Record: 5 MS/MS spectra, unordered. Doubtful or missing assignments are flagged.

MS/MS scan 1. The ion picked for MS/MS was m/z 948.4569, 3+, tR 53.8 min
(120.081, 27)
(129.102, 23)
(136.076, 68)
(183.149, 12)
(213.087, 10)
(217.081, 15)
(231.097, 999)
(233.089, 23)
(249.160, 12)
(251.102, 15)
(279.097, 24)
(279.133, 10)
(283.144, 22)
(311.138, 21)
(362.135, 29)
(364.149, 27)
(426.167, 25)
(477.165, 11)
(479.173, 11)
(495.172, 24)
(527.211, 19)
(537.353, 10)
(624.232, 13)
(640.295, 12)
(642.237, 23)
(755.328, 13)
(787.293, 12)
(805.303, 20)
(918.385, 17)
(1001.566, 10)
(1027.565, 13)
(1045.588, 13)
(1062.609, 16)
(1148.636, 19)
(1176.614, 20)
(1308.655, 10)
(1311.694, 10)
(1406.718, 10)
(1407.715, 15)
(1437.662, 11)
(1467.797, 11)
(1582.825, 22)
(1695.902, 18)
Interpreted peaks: 120.081 -> immonium F; 136.076 -> immonium Y; 213.087 -> y(2)-H2O; 217.081 -> DT internal; 231.097 -> y(2); 251.102 -> a(2); 279.097 -> b(2); 283.144 -> FY-CO internal; 311.138 -> FY internal; 362.135 -> y(3); 364.149 -> TDF internal; 426.167 -> DFY internal; 477.165 -> b(4)-H2O; 479.173 -> DTDF internal; 495.172 -> b(4); 527.211 -> TDFY internal; 537.353 -> PLAVR internal; 624.232 -> b(5)-H2O; 642.237 -> b(5); 787.293 -> b(6)-H2O; 805.303 -> b(6); 918.385 -> b(7); 1406.718 -> y(12); 1407.715 -> y(12)+i; 1437.662 -> b(11)
Candidate sequences:
- YDTDFYILDKYPLAVRPFYTMPD (90%)
Theoretical neutral mass: 2842.3564 Da | Backbone bonds with an ion: 8 of 22

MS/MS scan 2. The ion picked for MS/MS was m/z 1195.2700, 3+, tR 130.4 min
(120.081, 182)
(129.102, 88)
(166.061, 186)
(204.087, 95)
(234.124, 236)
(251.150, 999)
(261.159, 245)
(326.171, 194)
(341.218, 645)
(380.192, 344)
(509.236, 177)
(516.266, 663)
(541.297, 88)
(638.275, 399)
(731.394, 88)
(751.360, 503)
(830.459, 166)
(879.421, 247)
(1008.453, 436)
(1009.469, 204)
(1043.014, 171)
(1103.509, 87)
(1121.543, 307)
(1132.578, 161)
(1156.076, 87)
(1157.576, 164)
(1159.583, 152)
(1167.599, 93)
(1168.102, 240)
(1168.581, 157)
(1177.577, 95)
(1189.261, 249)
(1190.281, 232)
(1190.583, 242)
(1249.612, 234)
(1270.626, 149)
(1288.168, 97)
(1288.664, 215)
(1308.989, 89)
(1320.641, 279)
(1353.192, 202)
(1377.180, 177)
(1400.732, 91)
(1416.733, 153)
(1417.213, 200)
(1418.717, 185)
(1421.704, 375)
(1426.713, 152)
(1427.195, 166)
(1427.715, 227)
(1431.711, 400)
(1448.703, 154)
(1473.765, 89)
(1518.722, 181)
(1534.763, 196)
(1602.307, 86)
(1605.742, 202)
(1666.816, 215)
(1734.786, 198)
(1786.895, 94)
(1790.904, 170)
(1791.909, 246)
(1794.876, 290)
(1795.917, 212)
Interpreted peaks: 251.150 -> b(2); 326.171 -> PDL internal; 341.218 -> VQI internal; 380.192 -> b(3); 509.236 -> b(4); 516.266 -> y(5); 638.275 -> b(5); 731.394 -> y(7); 751.360 -> b(6); 830.459 -> y(8); 879.421 -> b(7); 1008.453 -> b(8); 1121.543 -> b(9); 1156.076 -> b(19)^2; 1159.583 -> y(11); 1167.599 -> y(21)^2; 1168.102 -> y(21)^2+i; 1189.261 -> precursor-NH3^3; 1249.612 -> b(10); 1288.168 -> y(23)^2; 1288.664 -> y(23)^2+i; 1320.641 -> b(11); 1377.180 -> b(23)^2; 1400.732 -> y(13); 1416.733 -> y(25)^2; 1426.713 -> b(24)^2; 1448.703 -> b(12); 1602.307 -> y(28)^2; 1666.816 -> y(29)^2
Candidate sequences:
- LHEEEIQELQAQIQEQHVQIDVDVSKPDLTA via the M+1 peak (80%)
- other (20%)

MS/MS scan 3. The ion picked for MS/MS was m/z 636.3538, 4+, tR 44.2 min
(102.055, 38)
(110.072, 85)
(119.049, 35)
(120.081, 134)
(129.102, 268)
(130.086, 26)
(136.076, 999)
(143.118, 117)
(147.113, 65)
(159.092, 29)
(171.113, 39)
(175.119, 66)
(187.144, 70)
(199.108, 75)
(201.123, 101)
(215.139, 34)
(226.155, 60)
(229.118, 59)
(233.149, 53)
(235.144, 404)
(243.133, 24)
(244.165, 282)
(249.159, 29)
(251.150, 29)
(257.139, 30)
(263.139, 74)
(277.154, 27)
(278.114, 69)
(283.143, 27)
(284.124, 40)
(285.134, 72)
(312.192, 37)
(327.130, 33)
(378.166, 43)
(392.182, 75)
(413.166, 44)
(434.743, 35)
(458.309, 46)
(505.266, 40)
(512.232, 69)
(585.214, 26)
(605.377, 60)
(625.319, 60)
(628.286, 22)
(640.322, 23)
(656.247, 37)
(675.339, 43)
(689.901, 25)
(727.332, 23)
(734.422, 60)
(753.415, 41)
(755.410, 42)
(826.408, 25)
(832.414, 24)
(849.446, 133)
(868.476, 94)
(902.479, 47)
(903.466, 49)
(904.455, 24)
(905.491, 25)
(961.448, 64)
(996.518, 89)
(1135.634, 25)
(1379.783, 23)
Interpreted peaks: 102.055 -> immonium E; 110.072 -> immonium H; 120.081 -> immonium F; 129.102 -> y(1)-H2O; 130.086 -> y(1)-NH3; 136.076 -> immonium Y; 147.113 -> y(1); 201.123 -> DL-CO internal; 226.155 -> y(2)-H2O; 229.118 -> DL internal; 235.144 -> a(2); 244.165 -> y(2); 249.159 -> LY-CO internal; 251.150 -> IH internal; 257.139 -> HF-CO internal; 263.139 -> b(2); 277.154 -> LY internal; 284.124 -> PGE internal; 285.134 -> HF internal; 378.166 -> b(3); 392.182 -> DLY internal; 413.166 -> PGEE internal; 434.743 -> y(8)^2; 505.266 -> DLYL internal; 512.232 -> PGEEV internal; 625.319 -> PGEEVI internal; 689.901 -> y(13)^2; 753.415 -> y(7)-H2O; 868.476 -> y(8)
Candidate sequences:
- YVDLYLIHFPVSVKPGEEVIPK (90%)
Theoretical neutral mass: 2541.3883 Da | Backbone bonds with an ion: 6 of 21

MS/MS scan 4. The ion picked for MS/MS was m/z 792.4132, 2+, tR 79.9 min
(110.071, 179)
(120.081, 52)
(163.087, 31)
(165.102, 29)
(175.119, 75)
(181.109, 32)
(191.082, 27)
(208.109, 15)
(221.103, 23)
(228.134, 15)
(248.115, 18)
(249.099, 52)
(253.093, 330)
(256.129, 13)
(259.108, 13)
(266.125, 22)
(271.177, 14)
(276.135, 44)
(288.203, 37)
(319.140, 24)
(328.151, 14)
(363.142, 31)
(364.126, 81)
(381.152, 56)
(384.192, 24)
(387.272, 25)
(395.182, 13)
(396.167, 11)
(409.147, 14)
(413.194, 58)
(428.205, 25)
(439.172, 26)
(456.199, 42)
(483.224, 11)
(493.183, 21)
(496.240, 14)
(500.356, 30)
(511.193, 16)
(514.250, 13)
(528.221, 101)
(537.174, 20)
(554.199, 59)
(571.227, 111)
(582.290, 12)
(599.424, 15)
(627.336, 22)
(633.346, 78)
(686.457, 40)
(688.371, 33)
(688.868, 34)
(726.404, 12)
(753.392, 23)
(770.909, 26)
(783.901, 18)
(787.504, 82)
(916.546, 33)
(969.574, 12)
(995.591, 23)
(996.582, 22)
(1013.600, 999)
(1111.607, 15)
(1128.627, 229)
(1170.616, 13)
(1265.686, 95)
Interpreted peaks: 110.071 -> immonium H; 120.081 -> immonium F; 163.087 -> a(1); 175.119 -> y(1); 191.082 -> b(1); 253.093 -> HD internal; 266.125 -> QH internal; 271.177 -> y(2)-NH3; 288.203 -> y(2); 319.140 -> b(2); 328.151 -> PET internal; 381.152 -> QHD internal; 387.272 -> y(3); 428.205 -> a(3); 439.172 -> b(3)-NH3; 456.199 -> b(3); 500.356 -> y(4); 514.250 -> PETSV internal; 554.199 -> b(4)-NH3; 571.227 -> b(4); 599.424 -> y(5); 627.336 -> PETSVL internal; 633.346 -> y(11)^2; 686.457 -> y(6); 688.371 -> y(12)-H2O^2; 688.868 -> y(12)-NH3^2; 783.901 -> precursor-NH3^2; 787.504 -> y(7); 916.546 -> y(8); 995.591 -> y(9)-H2O; 996.582 -> y(9)-NH3; 1013.600 -> y(9); 1111.607 -> y(10)-NH3; 1128.627 -> y(10); 1265.686 -> y(11)
Candidate sequences:
- (carb)-FQHDPETSVLVLR (99%)
Theoretical neutral mass: 1582.8104 Da | Backbone bonds with an ion: 12 of 12

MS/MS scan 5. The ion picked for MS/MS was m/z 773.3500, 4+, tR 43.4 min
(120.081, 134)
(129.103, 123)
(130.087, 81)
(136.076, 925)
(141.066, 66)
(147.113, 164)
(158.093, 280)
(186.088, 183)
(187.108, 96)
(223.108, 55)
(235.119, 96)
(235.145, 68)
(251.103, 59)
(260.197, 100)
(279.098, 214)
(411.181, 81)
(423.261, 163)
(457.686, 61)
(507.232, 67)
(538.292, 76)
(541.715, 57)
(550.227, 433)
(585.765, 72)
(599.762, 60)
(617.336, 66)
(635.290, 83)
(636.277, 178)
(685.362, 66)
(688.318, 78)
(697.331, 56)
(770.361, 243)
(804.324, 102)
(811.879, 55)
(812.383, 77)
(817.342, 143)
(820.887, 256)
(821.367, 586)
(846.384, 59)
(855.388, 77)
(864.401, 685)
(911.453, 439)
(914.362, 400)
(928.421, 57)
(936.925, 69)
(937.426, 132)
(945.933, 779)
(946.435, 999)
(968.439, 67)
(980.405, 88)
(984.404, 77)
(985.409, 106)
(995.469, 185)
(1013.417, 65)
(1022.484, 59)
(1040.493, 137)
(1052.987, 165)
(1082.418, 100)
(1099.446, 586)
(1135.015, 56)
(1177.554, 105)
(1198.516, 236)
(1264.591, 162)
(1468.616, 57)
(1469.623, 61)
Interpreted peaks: 120.081 -> immonium F; 129.103 -> y(1)-H2O; 130.087 -> y(1)-NH3; 136.076 -> immonium Y; 147.113 -> y(1); 223.108 -> YS-CO internal; 251.103 -> YS internal; 260.197 -> y(2); 279.098 -> DY internal; 423.261 -> y(3); 538.292 -> y(4); 685.362 -> y(5); 688.318 -> y(11)-NH3^2; 770.361 -> y(12)^2; 811.879 -> y(13)-H2O^2; 812.383 -> y(13)-H2O^2+i; 820.887 -> y(13)^2; 855.388 -> y(14)-H2O^2; 864.401 -> y(14)^2; 911.453 -> y(7); 936.925 -> y(15)-H2O^2; 937.426 -> y(15)-NH3^2; 945.933 -> y(15)^2; 946.435 -> y(15)^2+i; 995.469 -> y(16)^2; 1022.484 -> y(8)-H2O; 1040.493 -> y(8); 1177.554 -> y(9); 1264.591 -> y(10)
Candidate sequences:
- (ac)-QSHSRGEYNVYSTFQSHEPEFDYLK (99%)
Theoretical neutral mass: 3089.3791 Da | Backbone bonds with an ion: 14 of 24

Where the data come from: Species of origin: Homo sapiens. Fragmentation type: HCD.